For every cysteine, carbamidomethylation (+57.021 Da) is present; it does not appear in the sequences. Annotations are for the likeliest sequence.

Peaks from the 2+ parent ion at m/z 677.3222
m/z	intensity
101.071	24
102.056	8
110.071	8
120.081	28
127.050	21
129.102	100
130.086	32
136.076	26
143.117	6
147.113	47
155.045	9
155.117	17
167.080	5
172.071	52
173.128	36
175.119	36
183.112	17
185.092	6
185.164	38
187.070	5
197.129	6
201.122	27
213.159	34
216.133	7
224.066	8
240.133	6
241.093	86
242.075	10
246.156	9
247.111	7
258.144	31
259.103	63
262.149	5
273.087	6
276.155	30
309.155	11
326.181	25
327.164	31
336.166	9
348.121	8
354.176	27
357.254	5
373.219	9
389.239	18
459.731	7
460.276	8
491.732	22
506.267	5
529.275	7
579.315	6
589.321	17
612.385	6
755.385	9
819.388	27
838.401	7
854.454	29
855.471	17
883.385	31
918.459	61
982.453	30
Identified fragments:
* 147.11 = y(1)
* 276.16 = y(2)
* 389.24 = y(3)
* 460.28 = y(4)
* 589.32 = y(5)
* 883.39 = y(7)
* 982.45 = y(8)
* 491.73 = y(8) 2+
* 172.07 = b(2)
* 259.10 = b(3)
* 129.10 = y(1)-H2O
* 130.09 = y(1)-NH3
* 258.14 = y(2)-H2O
* 819.39 = y(7)-CH4SO
* 918.46 = y(8)-CH4SO
* 459.73 = y(8)-CH4SO 2+
* 155.05 = b(2)-NH3
* 241.09 = b(3)-H2O
* 242.08 = b(3)-NH3
* 354.18 = b(4)-H2O
* 348.12 = internal-M(ox)EA
* 102.06 = Imm-E
Sequences that fit: {"GNSIVM(ox)M(ox)EALEK": "almost certain, 99%"}
Molecular formula: C55H96N14O21S2
Monoisotopic mass: 1352.6316 Da
Precursor mass error: -1.3 ppm
Bond coverage: 9 of 11
Protein: Small nuclear ribonucleoprotein G (PANT1444_LOCUS10824, A0A7S0HIV5)
Position in protein: 79-90
Species: Phaeocystis antarctica
Neutral mass: 1352.630 Da
Residues the ladder does not order: G1-N2

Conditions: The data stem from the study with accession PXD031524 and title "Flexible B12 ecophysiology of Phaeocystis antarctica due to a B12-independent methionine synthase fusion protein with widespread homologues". Derived from Phaeocystis antarctica. Enzymatic digestion was performed using trypsin. Acquisition instrument: Q Exactive.